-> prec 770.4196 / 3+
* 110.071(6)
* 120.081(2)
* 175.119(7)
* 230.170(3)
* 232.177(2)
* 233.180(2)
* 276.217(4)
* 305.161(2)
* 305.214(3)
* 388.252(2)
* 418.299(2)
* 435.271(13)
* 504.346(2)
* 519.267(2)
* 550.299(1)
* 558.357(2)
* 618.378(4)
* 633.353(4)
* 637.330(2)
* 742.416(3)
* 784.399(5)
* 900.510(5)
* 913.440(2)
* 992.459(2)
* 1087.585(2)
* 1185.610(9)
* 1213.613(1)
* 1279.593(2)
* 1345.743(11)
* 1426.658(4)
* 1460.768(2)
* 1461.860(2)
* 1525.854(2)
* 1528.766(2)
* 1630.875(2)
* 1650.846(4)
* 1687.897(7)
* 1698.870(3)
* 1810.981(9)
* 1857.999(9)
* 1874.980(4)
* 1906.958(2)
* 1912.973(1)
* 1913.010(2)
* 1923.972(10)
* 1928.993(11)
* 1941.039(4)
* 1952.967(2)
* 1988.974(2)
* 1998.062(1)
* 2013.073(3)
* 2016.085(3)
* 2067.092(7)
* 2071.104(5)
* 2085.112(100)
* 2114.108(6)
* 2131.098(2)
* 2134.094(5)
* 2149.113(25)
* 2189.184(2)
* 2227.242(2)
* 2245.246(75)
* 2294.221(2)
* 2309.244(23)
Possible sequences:
* [TMTpro]-M[Oxidation]GIGGLDK[TMTpro]EFSDIFR, 0.99
PTMs: a TMTpro tag on the N-terminus, oxidation on M1 and a TMTpro tag on K8 | Elemental formula: C91[13C]14H167N21[15N]4O30S | Matched intensity: 25% | Precursor neutral mass: 2308.237 Da
Ions assigned:
y1 175.119
y3 435.271
y4 550.299
y5 637.330
y6 784.399
y7 913.440
y8 1345.743
y9 1460.768
y11 1630.875
y12 1687.897
y14 1857.999
b9 1525.854
b12 1874.980
y2-17 305.161
b3-64 558.357
b7-64 900.510
b9-64 1461.860
b12-64 1810.981
p 2309.244
Imm-F 120.081
whole tag 305.214
Probable second peptide in the scan: [TMTpro]-AQEHIFGMVLMNDWSAR (3+), giving y4 519.267, b3 633.353, y8 992.459, b7 1087.585, y11 1279.593, y12 1426.658

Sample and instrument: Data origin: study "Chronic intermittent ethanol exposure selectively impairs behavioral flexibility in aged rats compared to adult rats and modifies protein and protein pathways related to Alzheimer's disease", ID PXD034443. Source species: Rattus norvegicus. Sample details: material: hippocampus; time: aged (70 weeks old at start); tmt mix: ethanol gavage and water gavage rats; fraction: 11. The digesting enzyme was trypsin. Mass spectrometer: Q Exactive HF.